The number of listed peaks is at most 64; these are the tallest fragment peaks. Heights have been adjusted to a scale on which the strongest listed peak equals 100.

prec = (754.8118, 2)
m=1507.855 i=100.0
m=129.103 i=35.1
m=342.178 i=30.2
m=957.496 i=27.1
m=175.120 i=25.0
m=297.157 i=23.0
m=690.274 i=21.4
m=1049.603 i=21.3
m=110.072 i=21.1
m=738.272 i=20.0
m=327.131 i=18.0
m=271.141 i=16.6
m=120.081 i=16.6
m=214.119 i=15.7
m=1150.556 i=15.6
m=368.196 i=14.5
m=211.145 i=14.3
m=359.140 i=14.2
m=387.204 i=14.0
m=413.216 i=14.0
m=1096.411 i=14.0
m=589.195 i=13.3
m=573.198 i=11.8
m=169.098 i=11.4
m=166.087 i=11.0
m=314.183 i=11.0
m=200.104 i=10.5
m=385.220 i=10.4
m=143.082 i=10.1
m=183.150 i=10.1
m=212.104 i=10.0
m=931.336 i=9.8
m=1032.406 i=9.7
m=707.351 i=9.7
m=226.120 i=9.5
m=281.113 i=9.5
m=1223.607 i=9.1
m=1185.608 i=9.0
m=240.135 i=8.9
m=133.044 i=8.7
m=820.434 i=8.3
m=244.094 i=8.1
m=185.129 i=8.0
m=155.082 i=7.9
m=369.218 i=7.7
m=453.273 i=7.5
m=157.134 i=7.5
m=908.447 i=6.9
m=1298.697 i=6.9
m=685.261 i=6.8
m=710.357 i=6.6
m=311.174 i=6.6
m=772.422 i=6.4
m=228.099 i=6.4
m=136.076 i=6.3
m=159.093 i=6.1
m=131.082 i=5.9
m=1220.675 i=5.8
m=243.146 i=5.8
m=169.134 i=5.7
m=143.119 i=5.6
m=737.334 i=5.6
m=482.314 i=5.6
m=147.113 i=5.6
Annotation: y1 166.087; y2 281.113; y7 738.272; y11 1096.411; b2 143.082; b3 214.119; b5 342.178; b6 413.216; y11-CH4SO 1032.406; b10-CH4SO 707.351; a5 314.183; a6 385.220; imm. F 120.081
First choice: AAAAGAPGGM[+15.9949]PGGDMDF
Match confidence: favoured, 75%
Close rivals: AAAAGAPGGMPGGDM[+15.9949]DF [outside chance, 10%]
Measured neutral mass: 1507.609 Da

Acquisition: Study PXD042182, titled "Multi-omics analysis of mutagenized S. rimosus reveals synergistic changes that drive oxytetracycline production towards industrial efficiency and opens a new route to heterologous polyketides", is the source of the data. Sample species: Streptomyces rimosus subsp. rimosus. Proteolytic enzyme: trypsin. Instrument for these spectra: Q Exactive HF. Fragment m/z values are singly charged equivalents where a charge could be assigned, and as recorded otherwise.